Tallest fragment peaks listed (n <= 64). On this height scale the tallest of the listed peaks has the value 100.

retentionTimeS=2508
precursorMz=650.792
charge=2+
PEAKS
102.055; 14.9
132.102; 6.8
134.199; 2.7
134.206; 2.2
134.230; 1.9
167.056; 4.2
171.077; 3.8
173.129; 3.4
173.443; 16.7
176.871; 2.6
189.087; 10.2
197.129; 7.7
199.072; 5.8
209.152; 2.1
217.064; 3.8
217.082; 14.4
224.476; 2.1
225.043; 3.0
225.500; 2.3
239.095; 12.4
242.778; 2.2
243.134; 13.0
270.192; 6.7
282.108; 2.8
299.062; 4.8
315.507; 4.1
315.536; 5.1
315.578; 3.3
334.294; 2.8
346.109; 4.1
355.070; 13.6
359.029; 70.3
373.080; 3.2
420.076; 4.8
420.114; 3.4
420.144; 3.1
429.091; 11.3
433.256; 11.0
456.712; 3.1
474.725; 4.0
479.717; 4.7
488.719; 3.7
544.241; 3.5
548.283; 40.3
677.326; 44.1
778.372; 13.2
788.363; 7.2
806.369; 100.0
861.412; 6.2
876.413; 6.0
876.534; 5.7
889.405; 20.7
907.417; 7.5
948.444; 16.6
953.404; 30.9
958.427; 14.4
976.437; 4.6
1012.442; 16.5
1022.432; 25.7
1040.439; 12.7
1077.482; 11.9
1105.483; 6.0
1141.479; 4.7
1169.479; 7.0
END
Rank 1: RIYDEEM(+15.99)SEL
Probability correct: 0.99
Mods: oxidation on M7; Chemical formula: C54H85N13O22S; Explained intensity: 58%; Bonds covered: 8 of 9; Protein match: LON peptidase N-terminal domain and RING finger protein 2 (LONRF2, Q1L5Z9); Protein positions: 522-531; Taxon: Homo sapiens
Peak labels: 102.055: immonium E; 132.102: y1+; 189.087: int SE-CO; 199.072: int SE-H2O; 217.082: int SE; 243.134: y2-H2O+; 270.192: b2+; 433.256: b3+; 548.283: b4+; 677.326: b5+; 778.372: a6+; 788.363: b6-H2O+; 806.369: b6+; 889.405: b7-CH4SO+; 953.404: b7+; 976.437: b8-CH4SO+; 1012.442: a8+; 1022.432: b8-H2O+; 1040.439: b8+; 1105.483: b9-CH4SO+; 1141.479: a9+; 1169.479: b9+

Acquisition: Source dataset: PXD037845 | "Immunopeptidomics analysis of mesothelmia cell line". Biological source: Homo sapiens. Sample preparation did not include digestion with a protease. The mass spectrometer used for acquisition was Orbitrap Fusion.